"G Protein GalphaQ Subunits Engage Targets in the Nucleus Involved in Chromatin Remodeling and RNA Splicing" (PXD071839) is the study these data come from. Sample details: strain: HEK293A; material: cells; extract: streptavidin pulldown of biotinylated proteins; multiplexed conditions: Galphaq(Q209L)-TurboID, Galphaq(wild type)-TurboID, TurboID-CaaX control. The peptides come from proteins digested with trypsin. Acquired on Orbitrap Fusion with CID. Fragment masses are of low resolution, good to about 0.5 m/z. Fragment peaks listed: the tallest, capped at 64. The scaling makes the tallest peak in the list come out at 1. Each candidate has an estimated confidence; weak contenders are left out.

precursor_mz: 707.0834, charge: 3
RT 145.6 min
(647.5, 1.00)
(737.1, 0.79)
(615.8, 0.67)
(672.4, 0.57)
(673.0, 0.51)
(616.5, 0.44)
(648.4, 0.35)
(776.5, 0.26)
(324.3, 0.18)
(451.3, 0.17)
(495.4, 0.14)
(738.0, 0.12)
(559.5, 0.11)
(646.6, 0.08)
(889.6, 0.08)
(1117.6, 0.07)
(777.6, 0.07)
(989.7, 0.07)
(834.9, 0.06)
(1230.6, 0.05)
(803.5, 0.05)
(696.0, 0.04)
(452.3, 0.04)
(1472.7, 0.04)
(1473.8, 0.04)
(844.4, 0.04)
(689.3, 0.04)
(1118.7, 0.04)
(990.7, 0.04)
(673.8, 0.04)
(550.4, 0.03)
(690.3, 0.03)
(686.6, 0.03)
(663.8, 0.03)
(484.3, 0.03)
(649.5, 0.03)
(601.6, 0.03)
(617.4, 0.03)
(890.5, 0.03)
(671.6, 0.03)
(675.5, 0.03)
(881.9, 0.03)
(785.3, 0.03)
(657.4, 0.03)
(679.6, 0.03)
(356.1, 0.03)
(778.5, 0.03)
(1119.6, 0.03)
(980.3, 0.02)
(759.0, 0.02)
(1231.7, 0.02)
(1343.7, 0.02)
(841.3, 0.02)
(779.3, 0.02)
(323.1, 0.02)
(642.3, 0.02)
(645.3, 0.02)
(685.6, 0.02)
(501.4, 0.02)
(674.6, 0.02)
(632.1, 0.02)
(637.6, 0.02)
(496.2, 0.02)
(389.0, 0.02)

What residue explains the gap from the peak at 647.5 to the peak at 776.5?
Peak-to-peak difference 129.0; matches glutamate (E), residue mass 129.0.

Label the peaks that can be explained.
451.3: y1, 550.4: y2, 647.5: y3, 324.3: y3 2+, 776.5: y4, 889.6: y5, 803.5: b5, 495.4: b6 2+, 1117.6: b7, 559.5: b7 2+, 1230.6: b8, 615.8: b8 2+, 1343.7: b9, 1472.7: b10, 737.1: b10 2+, 834.9: b12 2+, 672.4: b9 2+ or b4-H2O, 452.3: y1 M+1, 648.4: y3 M+1, 777.6: y4 M+1, 890.5: y5 M+1, 1118.7: b7 M+1, 1231.7: b8 M+1, 1473.8: b10 M+1

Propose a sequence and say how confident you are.
(tmtpro)-GVNDLWQILEPVK(tmtpro) - 99%

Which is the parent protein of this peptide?
Flap endonuclease GEN homolog 1 (GEN1, Q17RS7), residues 2 to 14.

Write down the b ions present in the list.
b5, b6, b7, b8, b9, b10 and b12.

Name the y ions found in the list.
y1, y2, y3, y4 and y5.